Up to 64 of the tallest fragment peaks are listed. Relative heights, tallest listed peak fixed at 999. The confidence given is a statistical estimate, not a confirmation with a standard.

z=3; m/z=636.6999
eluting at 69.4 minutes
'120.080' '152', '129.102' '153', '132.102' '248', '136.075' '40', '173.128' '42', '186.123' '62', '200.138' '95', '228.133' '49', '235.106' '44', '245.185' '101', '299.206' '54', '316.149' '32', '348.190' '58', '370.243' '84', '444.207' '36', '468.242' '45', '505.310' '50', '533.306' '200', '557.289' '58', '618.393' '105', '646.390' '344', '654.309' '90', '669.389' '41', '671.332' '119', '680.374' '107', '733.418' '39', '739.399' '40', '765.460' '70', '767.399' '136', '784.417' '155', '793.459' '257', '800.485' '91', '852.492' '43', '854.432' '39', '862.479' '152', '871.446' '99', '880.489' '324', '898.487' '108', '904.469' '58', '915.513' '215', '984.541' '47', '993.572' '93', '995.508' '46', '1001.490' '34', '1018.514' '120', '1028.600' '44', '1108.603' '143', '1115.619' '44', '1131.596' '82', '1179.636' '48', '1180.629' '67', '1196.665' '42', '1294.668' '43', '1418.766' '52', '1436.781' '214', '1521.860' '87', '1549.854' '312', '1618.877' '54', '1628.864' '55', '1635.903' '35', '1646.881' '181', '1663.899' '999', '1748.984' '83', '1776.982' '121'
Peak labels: 120.080 = Imm-F, 132.102 = y1, 136.075 = Imm-Y, 186.123 = internal GK, 200.138 = internal KA, 228.133 = internal LN, 235.106 = internal AY, 245.185 = y2, 299.206 = b3, 316.149 = internal SID, 348.190 = internal AYI, 370.243 = b4, 444.207 = internal DAKE, 505.310 = a5, 533.306 = b5, 618.393 = a6, 646.390 = b6, 765.460 = a7, 793.459 = b7, 800.485 = y7, 852.492 = a8, 862.479 = b8-H2O, 880.489 = b8, 898.487 = y8-NH3, 915.513 = y8, 993.572 = b9, 1028.600 = y9, 1108.603 = b10, 1115.619 = y10, 1179.636 = b11, 1180.629 = b11 iso1, 1418.766 = b13-H2O, 1436.781 = b13, 1521.860 = a14, 1549.854 = b14, 1635.903 = a15, 1646.881 = b15-NH3, 1663.899 = b15, 1748.984 = a16, 1776.982 = b16
Possible sequences:
1) IGKAYIFSIDAKELNIL	confident
Modified residues: none
Formula: C90H146N20O25
Calculated monoisotopic mass: 1907.0768 Da
Error: +0.6 ppm
Explained intensity: 76%
Cleavages seen: 13 of 16
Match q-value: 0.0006
Protein: Integrin subunit alpha 4 (ITGA4, F1MEF6)
Residues: 278-294
Order not fixed by the main ion series: I1-K3, K12-E13

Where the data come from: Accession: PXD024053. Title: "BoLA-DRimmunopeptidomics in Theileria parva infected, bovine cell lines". The sample derives from Bos taurus. The analysis was done without digesting the sample with a protease.